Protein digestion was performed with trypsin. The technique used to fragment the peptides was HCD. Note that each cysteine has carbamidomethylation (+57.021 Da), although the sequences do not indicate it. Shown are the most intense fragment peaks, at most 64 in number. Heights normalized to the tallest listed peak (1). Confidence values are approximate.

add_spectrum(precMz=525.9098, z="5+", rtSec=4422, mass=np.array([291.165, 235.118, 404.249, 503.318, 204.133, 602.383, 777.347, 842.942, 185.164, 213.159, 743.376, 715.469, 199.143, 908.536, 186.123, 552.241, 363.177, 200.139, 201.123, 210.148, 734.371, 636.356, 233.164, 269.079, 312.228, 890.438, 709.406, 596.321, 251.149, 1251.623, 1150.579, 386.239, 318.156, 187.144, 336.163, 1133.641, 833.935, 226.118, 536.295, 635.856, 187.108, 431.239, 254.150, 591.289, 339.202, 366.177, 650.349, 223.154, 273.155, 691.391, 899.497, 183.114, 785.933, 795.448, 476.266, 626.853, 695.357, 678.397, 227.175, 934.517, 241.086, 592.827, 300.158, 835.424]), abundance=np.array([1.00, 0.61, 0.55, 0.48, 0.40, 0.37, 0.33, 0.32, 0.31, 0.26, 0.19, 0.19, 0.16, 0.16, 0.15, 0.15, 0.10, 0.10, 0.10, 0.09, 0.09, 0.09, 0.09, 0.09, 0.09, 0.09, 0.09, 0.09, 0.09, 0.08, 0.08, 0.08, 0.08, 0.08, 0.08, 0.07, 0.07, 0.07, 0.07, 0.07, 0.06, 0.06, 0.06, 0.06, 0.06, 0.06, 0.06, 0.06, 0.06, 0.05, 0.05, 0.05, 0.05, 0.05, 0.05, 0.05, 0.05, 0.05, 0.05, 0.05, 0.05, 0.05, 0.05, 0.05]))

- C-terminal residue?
  Lysine (K).

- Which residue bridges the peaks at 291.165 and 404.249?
  It works out to 113.084, which fits leucine or isoleucine (L/I) (residue mass 113.084).

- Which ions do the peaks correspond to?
  204.13 (y2 +GK); 291.17 (y3 +S); 404.25 (y4 +L); 503.32 (y5 +V); 602.38 (y6 +V); 715.47 (y7 +L); 200.14 (b2 +AK); 795.45 (b7); 908.54 (b8 +L); 1133.64 (b10 +PQ); 635.86 (b11++ +H); 842.94 (b15++); 186.12 (y2-H2O); 187.11 (y2-NH3); 273.16 (y3-H2O); 386.24 (y4-H2O); 183.11 (b2-NH3); 626.85 (b11-H2O++); 833.94 (b15-H2O++); 185.16 (internal LV-CO); 199.14 (internal VV); 201.12 (internal LS); 213.16 (internal LV); 223.15 (internal HI-CO); 226.12 (internal PQ); 227.18 (internal LI); 235.12 (internal PH); 251.15 (internal HI); 312.23 (internal LVV); 318.16 (internal PHT-H2O); 336.16 (internal PHT); 339.20 (internal LPQ); 363.18 (internal PQH); 366.18 (internal HID); 591.29 (internal PQHID); 596.32 (internal PHTIF); 709.41 (internal PHTIFL); 636.36 (b11++ 13C)

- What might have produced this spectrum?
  {"AKPHTIFLPQHIDADLILVVLSGK": 0.99}

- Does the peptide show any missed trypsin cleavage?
  No missed cleavages.